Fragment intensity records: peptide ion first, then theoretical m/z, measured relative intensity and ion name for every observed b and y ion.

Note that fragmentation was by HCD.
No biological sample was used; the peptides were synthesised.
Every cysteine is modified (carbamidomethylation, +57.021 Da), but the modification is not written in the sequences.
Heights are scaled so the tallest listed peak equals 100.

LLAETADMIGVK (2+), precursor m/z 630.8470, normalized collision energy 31
  (147.1128 9) "y1"
  (227.1754 53) "b2"
  (298.2125 12) "b3"
  (303.2027 15) "y3"
  (416.2867 8) "y4"
  (547.3272 10) "y5"
  (662.3542 9) "y6"
  (733.3913 19) "y7"
  (834.4390 40) "y8"
  (963.4816 27) "y9"
  (1034.5187 100) "y10"
  (1147.6028 9) "y11"

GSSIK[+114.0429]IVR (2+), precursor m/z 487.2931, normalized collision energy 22
  (145.0608 7) "b2"
  (175.1190 35) "y1"
  (232.0928 4) "b3"
  (274.1874 31) "y2"
  (315.2083 3) "y4++"
  (345.1768 11) "b4"
  (371.7503 30) "y5++"
  (387.2714 38) "y3"
  (415.2664 100) "y6++"
  (458.7823 26) "y7++"
  (587.3148 23) "b5"
  (629.4093 93) "y4"
  (700.3988 21) "b6"
  (742.4934 20) "y5"
  (799.4672 30) "b7"
  (829.5254 19) "y6"

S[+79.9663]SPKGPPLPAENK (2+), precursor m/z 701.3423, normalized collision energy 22
  (147.1128 7) "y1"
  (261.1557 34) "y2"
  (537.2068 11) "b5"
  (558.2882 59) "y5"
  (574.3271 100) "y11++"
  (617.8431 32) "y12++"
  (844.3964 31) "b8"
  (865.4778 37) "y8"
  (922.4993 61) "y9"
  (1050.5942 28) "y10"
  (1141.5289 14) "b11"

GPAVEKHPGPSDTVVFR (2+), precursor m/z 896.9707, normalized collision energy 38
  (155.0815 13) "b2"
  (175.1190 14) "y1"
  (226.1186 32) "b3"
  (322.1874 2) "y2"
  (325.1870 7) "b4"
  (529.2749 2) "b11++"
  (582.3246 2) "b6"
  (621.3719 26) "y5"
  (719.3835 6) "b7"
  (920.4836 3) "y8"
  (977.5051 21) "y9"
  (1057.5425 8) "b11"
  (1074.5579 100) "y10"
  (1211.6167 14) "y11"
  (1339.7117 2) "y12"
  (1468.7543 2) "y13"

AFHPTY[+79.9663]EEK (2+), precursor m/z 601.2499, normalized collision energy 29
  (147.1128 4) "y1"
  (219.1128 1) "b2"
  (276.1554 5) "y2"
  (356.1717 46) "b3"
  (423.6677 6) "y6++"
  (492.1971 53) "y7++"
  (565.7313 3) "y8++"
  (648.2277 2) "y4"
  (749.2753 5) "y5"
  (846.3281 100) "y6"
  (926.3444 5) "b7"
  (983.3870 5) "y7"
  (1055.3870 5) "b8"

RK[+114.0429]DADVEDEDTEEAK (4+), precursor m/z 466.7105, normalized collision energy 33
  (147.1128 29) "y1"
  (218.1499 44) "y2"
  (289.1450 3) "y5++"
  (293.1588 4) "b4++"
  (347.1925 33) "y3"
  (350.6723 21) "b5++"
  (399.2463 4) "b2"
  (400.2065 17) "b6++"
  (464.7278 12) "b7++"
  (476.2351 48) "y4"
  (514.2732 15) "b3"
  (522.2413 23) "b8++"
  (577.2828 61) "y5"
  (585.3104 18) "b4"
  (692.3098 48) "y6"
  (700.3373 100) "b5"
  (799.4057 44) "b6"
  (821.3523 5) "y7"
  (928.4483 18) "b7"
  (936.3793 9) "y8"
  (1043.4752 12) "b8"

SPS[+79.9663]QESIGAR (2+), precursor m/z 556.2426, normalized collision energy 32
  (175.1190 22) "y1"
  (185.0921 52) "b2"
  (246.1561 6) "y2"
  (303.1775 64) "y3"
  (352.0904 2) "b3"
  (380.7010 3) "y7++"
  (416.2616 26) "y4"
  (480.1490 3) "b4"
  (503.2936 100) "y5"
  (512.7266 38) "y9++"
  (609.1916 6) "b5"
  (632.3362 82) "y6"
  (760.3948 51) "y7"
  (927.3931 23) "y8"